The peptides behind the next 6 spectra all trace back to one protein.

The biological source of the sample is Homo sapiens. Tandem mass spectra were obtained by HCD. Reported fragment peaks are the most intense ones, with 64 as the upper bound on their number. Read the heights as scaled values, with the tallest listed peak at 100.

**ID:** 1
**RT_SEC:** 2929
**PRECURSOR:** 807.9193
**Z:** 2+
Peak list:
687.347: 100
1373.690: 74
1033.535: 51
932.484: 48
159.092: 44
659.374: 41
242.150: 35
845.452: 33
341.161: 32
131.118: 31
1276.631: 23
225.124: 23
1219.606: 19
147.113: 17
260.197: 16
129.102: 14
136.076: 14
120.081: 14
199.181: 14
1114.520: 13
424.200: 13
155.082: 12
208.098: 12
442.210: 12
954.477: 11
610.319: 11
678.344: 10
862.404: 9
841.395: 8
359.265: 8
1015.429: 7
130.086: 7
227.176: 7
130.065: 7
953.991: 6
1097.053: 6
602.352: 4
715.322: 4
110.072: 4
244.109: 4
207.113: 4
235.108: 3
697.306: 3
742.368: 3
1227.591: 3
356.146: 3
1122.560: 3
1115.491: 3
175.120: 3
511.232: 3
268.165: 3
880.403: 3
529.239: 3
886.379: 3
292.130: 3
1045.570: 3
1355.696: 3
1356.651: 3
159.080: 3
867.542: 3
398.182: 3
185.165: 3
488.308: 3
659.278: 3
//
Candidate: LQPGWTSWGNEVLK - 0.99
Peak assignments:
- 687.35: y12++
- 1373.69: y12+
- 1033.54: y9+
- 932.48: y8+
- 159.09: immonium W
- 659.37: y6+
- 242.15: b2+
- 845.45: y7+
- 341.16: int. PGW
- 1276.63: y11+
- 225.12: b2-NH3+
- 1219.61: y10+
- 147.11: y1+
- 260.20: y2+
- 129.10: y1-H2O+
- 155.08: int. PG
- 442.21: int. PGWT
- 678.34: y12-H2O++
- 359.27: y3+
- 130.09: y1-NH3+
- 602.35: y5+
- 715.32: int. PGWTSW
- 244.11: int. GW
- 742.37: y13-H2O++
- 529.24: int. PGWTS
- 1356.65: y12-NH3+
- 488.31: y4+

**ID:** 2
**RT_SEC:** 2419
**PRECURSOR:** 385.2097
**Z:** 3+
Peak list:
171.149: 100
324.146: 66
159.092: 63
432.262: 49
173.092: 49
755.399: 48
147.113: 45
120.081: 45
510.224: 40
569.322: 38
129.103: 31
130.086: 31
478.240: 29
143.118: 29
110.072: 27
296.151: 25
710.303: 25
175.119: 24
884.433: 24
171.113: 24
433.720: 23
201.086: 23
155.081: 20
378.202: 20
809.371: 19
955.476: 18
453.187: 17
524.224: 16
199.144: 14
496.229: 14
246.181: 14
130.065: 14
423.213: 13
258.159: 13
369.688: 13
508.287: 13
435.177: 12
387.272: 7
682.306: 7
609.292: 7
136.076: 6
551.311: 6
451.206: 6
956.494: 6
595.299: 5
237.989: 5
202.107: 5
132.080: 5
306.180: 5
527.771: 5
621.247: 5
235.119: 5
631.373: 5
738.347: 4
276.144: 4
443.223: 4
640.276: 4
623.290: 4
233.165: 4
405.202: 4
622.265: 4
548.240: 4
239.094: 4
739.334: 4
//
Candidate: VVAEWHWVK - 0.99
Peak assignments:
- 171.15: a2+
- 324.15: int. WH
- 159.09: immonium W
- 432.26: y3+
- 173.09: int. AE-CO
- 755.40: y5+
- 147.11: y1+
- 510.22: int. WHW
- 569.32: y4+
- 129.10: y1-H2O+
- 130.09: y1-NH3+
- 478.24: y7++
- 143.12: int. VA-CO
- 110.07: immonium H
- 296.15: int. WH-CO
- 884.43: y6+
- 171.11: int. VA
- 433.72: y6-H2O++
- 201.09: int. AE
- 378.20: y5++
- 955.48: y7+
- 453.19: int. EWH
- 524.22: int. AEWH
- 199.14: b2+
- 246.18: y2+
- 423.21: int. HWV
- 369.69: y5-NH3++
- 435.18: int. EWH-H2O
- 609.29: int. WHWV
- 551.31: y4-H2O+
- 527.77: y8++

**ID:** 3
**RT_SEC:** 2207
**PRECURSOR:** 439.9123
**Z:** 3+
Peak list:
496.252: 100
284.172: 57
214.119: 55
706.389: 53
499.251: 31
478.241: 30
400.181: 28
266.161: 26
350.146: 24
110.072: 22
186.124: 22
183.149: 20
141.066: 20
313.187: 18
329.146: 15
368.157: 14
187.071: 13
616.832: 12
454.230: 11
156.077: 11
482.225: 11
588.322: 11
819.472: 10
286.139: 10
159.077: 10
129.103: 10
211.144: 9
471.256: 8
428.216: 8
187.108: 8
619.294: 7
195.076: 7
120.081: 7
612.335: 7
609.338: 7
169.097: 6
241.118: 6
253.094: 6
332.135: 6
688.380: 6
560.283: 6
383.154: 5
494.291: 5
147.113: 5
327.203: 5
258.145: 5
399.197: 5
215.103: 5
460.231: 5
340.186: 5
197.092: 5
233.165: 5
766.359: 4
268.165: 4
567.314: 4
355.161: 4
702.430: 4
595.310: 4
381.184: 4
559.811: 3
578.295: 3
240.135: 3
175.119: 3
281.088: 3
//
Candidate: ADVNVLPIPDHK - 0.99
Peak assignments:
- 496.25: y4+
- 284.17: y2+
- 214.12: int. VN
- 706.39: y6+
- 499.25: b5+
- 478.24: y4-H2O+
- 400.18: b4+
- 266.16: y2-H2O+
- 350.15: int. PDH
- 110.07: immonium H
- 186.12: int. VN-CO
- 183.15: int. LP-CO
- 313.19: int. VNV
- 329.15: int. DVN
- 187.07: b2+
- 482.23: b5-NH3+
- 819.47: y7+
- 286.14: b3+
- 159.08: a2+
- 129.10: y1-H2O+
- 211.14: int. LP
- 471.26: a5+
- 428.22: int. DVNV
- 187.11: int. DV-CO
- 612.34: b6+
- 609.34: y5+
- 253.09: int. DH
- 688.38: y6-H2O+
- 560.28: int. PIPDH
- 383.15: b4-NH3+
- 147.11: y1+
- 327.20: int. NVL
- 258.15: a3+
- 399.20: y3+
- 215.10: int. DV
- 595.31: b6-NH3+
- 381.18: y3-H2O+

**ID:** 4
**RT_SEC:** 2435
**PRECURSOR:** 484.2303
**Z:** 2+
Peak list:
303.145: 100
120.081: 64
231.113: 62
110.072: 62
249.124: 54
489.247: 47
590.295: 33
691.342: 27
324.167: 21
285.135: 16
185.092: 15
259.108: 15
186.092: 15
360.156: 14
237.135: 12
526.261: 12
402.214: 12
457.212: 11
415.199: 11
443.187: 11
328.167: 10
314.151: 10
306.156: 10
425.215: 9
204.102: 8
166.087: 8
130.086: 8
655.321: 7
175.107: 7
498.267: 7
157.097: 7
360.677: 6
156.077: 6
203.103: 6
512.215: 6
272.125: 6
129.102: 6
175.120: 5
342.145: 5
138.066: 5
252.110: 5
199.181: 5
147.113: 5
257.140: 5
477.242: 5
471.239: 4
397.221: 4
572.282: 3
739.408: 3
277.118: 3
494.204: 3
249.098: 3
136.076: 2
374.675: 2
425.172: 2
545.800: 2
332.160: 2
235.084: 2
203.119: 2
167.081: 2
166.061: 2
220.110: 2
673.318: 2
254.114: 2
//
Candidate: EFTTSVHF - 0.99
Peak assignments:
- 303.15: y2+
- 120.08: immonium F
- 110.07: immonium H
- 249.12: a2+
- 489.25: y4+
- 590.30: y5+
- 691.34: y6+
- 324.17: int. SVH
- 285.14: y2-H2O+
- 185.09: int. TT-H2O
- 259.11: b2-H2O+
- 360.16: b3-H2O+
- 237.14: int. VH
- 402.21: y3+
- 306.16: int. SVH-H2O
- 425.22: int. TSVH
- 166.09: y1+
- 175.11: int. TT-CO
- 203.10: int. TT
- 471.24: y4-H2O+
- 572.28: y5-H2O+
- 277.12: b2+

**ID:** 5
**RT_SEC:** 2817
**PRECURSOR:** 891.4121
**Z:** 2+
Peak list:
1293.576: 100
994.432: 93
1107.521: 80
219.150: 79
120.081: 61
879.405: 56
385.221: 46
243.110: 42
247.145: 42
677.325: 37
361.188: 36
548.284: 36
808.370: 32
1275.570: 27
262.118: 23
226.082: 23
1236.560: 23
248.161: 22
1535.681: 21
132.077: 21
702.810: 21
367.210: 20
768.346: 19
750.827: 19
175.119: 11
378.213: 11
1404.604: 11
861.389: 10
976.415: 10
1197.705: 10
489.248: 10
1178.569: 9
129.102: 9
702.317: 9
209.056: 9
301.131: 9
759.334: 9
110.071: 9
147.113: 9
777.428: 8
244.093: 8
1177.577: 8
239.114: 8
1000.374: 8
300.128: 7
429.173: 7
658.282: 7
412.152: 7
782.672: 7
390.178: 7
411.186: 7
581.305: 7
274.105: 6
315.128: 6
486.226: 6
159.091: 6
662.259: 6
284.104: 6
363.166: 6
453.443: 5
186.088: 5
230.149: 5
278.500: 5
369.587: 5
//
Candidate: VFNQGELDAMEYHTK - 0.99
Peak assignments:
- 1293.58: y11+
- 994.43: y8+
- 1107.52: y9+
- 219.15: a2+
- 120.08: immonium F
- 879.41: y7+
- 385.22: y3+
- 243.11: int. NQ
- 247.15: b2+
- 677.33: y5+
- 361.19: b3+
- 548.28: y4+
- 808.37: y6+
- 1275.57: y11-H2O+
- 262.12: int. FN
- 1236.56: y10+
- 248.16: y2+
- 1535.68: y13+
- 702.81: y12-NH3++
- 367.21: y3-H2O+
- 768.35: y13++
- 1404.60: y12-NH3+
- 861.39: y7-H2O+
- 976.42: y8-H2O+
- 489.25: b4+
- 129.10: y1-H2O+
- 702.32: y12-H2O++
- 301.13: int. YH
- 110.07: immonium H
- 147.11: y1+
- 239.11: int. HT
- 300.13: int. NQG
- 429.17: int. NQGE
- 658.28: b6-NH3+
- 390.18: int. FNQ
- 315.13: int. QGE
- 186.09: int. QG
- 230.15: y2-H2O+

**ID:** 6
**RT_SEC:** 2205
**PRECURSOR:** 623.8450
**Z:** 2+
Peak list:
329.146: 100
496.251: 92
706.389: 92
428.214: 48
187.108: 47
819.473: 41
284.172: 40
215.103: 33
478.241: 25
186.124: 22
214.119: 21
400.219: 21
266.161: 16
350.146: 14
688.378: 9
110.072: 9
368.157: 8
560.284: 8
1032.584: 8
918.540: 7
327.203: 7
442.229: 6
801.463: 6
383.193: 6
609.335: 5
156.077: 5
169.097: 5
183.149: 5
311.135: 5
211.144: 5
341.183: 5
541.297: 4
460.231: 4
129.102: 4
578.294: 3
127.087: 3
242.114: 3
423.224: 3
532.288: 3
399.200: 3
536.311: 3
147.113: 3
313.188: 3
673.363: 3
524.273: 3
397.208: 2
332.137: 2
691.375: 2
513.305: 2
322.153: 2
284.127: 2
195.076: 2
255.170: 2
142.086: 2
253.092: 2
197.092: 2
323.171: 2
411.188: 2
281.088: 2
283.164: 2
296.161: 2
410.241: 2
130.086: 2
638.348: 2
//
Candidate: DVNVLPIPDHK - 0.99
Peak assignments:
- 329.15: b3+
- 496.25: y4+
- 706.39: y6+
- 428.21: b4+
- 187.11: a2+
- 819.47: y7+
- 284.17: y2+
- 215.10: b2+
- 478.24: y4-H2O+
- 186.12: int. VN-CO
- 214.12: int. VN
- 400.22: a4+
- 266.16: y2-H2O+
- 350.15: int. PDH
- 688.38: y6-H2O+
- 110.07: immonium H
- 560.28: int. PIPDH
- 1032.58: y9+
- 918.54: y8+
- 327.20: int. NVL
- 801.46: y7-H2O+
- 609.34: y5+
- 183.15: int. LP-CO
- 311.14: b3-H2O+
- 211.14: int. LP
- 541.30: b5+
- 129.10: y1-H2O+
- 423.22: int. PIPD
- 399.20: y3+
- 147.11: y1+
- 313.19: int. VNV
- 524.27: b5-NH3+
- 513.31: a5+
- 253.09: int. DH
- 197.09: b2-H2O+
- 411.19: b4-NH3+
- 410.24: y7++
- 130.09: y1-NH3+
- 638.35: b6+

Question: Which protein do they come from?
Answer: N(6)-adenine-specific methyltransferase METTL4 (METTL4, Q8N3J2).

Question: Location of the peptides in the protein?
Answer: EFTTSVHF (38-45), VFNQGELDAMEYHTK (139-153), VVAEWHWVK (350-358), ADVNVLPIPDHK (396-407), DVNVLPIPDHK (397-407), LQPGWTSWGNEVLK (445-458).

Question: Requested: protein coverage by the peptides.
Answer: The protein has 472 residues and they cover 58 of them (12%).